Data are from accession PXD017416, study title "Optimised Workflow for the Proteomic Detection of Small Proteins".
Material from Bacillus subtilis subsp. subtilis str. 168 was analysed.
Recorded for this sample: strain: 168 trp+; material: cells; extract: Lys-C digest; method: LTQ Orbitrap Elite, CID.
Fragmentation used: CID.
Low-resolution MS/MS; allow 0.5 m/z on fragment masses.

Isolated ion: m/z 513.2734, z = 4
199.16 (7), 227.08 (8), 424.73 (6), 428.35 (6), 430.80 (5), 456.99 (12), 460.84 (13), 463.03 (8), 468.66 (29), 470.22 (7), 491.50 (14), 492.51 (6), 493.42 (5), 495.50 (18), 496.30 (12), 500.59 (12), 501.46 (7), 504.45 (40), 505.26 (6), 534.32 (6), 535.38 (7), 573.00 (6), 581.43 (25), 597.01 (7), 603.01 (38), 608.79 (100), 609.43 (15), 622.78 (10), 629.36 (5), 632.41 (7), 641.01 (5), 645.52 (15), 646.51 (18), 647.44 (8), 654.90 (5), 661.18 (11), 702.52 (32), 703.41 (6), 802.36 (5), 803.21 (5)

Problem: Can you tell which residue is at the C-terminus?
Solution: K = lysine.

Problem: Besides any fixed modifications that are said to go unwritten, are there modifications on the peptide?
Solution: Modifications to report: none.

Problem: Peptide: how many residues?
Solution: 17 amino acid residues.

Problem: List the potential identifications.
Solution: LLGYSINQQIENDRMKK (prob. 99%)

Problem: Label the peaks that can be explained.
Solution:
460.84,y7(2+)
581.43,y9(2+)
645.52,y10(2+)
702.52,y11(2+)
468.66,y11(3+)
802.36,y13(2+)
608.79,y15(3+)
646.51,y16(3+)
227.08,b2
534.32,b5
629.36,b6-H2O
199.16,a2

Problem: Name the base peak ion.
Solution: The identity of the m/z 608.79 peak is y15(3+): the last 15 residues (GYSINQQIENDRMKK), charge 3+.